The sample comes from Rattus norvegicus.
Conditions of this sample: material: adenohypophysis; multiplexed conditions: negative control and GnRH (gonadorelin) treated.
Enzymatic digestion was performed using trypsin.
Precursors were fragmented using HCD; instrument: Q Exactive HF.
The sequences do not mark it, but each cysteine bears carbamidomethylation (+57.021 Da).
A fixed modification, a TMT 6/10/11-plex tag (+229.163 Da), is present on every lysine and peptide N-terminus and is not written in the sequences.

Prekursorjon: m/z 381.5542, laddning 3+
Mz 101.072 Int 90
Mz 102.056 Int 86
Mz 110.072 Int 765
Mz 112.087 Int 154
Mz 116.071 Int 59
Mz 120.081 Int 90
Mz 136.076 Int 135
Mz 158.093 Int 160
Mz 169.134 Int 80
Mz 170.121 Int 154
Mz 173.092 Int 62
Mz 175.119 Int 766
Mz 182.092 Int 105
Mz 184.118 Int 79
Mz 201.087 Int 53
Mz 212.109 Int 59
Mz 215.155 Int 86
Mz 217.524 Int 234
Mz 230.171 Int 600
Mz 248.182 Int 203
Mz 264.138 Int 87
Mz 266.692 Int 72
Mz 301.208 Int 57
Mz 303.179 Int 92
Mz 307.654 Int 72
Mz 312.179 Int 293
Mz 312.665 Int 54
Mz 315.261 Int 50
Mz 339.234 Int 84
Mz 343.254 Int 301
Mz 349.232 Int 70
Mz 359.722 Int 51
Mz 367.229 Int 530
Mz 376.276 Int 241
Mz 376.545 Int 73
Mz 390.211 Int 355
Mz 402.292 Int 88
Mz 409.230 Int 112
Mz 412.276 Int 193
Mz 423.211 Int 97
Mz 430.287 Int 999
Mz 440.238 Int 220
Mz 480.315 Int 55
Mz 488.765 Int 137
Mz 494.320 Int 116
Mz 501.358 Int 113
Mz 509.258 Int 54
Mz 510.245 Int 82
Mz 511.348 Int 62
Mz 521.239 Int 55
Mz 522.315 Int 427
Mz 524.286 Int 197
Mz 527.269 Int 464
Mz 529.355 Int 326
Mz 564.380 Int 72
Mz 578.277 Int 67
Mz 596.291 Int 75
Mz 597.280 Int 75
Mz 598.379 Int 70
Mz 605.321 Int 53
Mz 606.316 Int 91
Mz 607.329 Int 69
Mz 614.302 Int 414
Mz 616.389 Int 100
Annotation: 101.072 -> imm. Q, 110.072 -> imm. H, 112.087 -> imm. R-NH3, 158.093 -> y1-NH3, 175.119 -> y1, 212.109 -> y3-NH3 2+, 230.171 -> tag ion, 264.138 -> y4 2+, 307.654 -> y5 2+, 312.179 -> y2, 315.261 -> a1, 343.254 -> b1, 402.292 -> a2, 412.276 -> b2-H2O, 423.211 -> y3-NH3, 430.287 -> b2, 440.238 -> y3, 501.358 -> a3, 509.258 -> y4-H2O, 510.245 -> y4-NH3, 511.348 -> b3-H2O, 527.269 -> y4, 529.355 -> b3, 596.291 -> y5-H2O, 597.280 -> y5-NH3, 598.379 -> b4-H2O, 614.302 -> y5, 616.389 -> b4
Peptide candidates:
1. LSVSSQHR [99%]
Calculated monoisotopic mass: 1141.6407 Da
Observed mass: 1141.641 Da